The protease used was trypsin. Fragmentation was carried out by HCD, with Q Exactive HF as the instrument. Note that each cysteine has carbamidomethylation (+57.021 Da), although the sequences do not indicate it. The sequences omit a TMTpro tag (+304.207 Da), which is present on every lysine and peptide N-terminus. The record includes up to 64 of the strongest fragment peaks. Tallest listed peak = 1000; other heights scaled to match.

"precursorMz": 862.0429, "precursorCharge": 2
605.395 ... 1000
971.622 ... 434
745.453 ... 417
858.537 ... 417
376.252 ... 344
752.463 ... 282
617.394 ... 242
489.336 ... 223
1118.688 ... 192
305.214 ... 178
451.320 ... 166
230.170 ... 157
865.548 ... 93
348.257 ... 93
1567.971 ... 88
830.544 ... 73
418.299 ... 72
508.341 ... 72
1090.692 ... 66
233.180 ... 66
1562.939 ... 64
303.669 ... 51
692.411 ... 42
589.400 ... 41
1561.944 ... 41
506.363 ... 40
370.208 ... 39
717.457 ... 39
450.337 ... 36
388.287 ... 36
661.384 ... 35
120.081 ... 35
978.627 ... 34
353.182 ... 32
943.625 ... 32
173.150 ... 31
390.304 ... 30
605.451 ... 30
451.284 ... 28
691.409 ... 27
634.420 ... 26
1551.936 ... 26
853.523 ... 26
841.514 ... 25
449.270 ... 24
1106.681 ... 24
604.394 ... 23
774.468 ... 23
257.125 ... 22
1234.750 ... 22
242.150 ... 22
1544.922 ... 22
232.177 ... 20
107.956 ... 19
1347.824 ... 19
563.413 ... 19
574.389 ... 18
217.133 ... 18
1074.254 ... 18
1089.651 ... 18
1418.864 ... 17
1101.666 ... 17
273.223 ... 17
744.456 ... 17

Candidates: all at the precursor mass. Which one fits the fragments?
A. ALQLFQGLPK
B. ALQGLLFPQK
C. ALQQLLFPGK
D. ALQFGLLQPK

The peptide is ALQQLLFPGK (C).

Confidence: 0.99
Peak labels: 120.08 -> Imm-F | 242.15 -> int(LQ) | 257.13 -> int(QQ) | 305.21 -> tag ion | 348.26 -> a1 | 370.21 -> int(LQQ) | 376.25 -> b1 | 451.32 -> y1 | 489.34 -> b2 | 508.34 -> y2 | 589.40 -> a3 | 605.40 -> y3 | 617.39 -> b3 | 717.46 -> a4 | 745.45 -> b4 | 752.46 -> y4 | 830.54 -> a5 | 841.51 -> b5-NH3 | 853.52 -> p-NH3++ | 858.54 -> b5 | 865.55 -> y5 | 943.63 -> a6 | 971.62 -> b6 | 978.63 -> y6 | 1090.69 -> a7 | 1101.67 -> b7-NH3 | 1106.68 -> y7 | 1118.69 -> b7 | 1234.75 -> y8 | 1347.82 -> y9